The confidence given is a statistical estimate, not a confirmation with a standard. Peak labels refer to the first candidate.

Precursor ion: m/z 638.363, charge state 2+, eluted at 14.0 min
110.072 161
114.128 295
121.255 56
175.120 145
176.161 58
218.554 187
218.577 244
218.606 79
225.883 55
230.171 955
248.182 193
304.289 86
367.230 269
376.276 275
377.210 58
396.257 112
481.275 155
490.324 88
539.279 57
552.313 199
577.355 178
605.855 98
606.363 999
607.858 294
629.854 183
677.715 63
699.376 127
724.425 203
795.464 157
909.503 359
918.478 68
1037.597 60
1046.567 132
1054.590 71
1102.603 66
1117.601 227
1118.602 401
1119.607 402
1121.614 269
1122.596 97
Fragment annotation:
ion	m/z
y1	376.276
y2	490.324
y3	577.355
y4	724.425
y5	795.464
y6	909.503
b1	367.230
b2	481.275
b3	552.313
b4	699.376
p-NH3++	629.854
imm(H)	110.072
tag ion	230.171
Putative peptide: (+229.16)-HNAFSNK(+229.16) [near certain, 99%]
Modifications: a TMT 6/10/11-plex tag on the N-terminus and a TMT 6/10/11-plex tag on K7; Monoisotopic mass: 1274.7137 Da; Explained intensity: 40%; Bond coverage: 6 of 6

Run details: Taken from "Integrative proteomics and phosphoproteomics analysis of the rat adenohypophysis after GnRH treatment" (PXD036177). The specimen is from Rattus norvegicus. Sample conditions: material: adenohypophysis; multiplexed conditions: negative control and GnRH (gonadorelin) treated. The proteins underwent trypsin digestion. Fragment spectra were generated by HCD and measured on Q Exactive HF.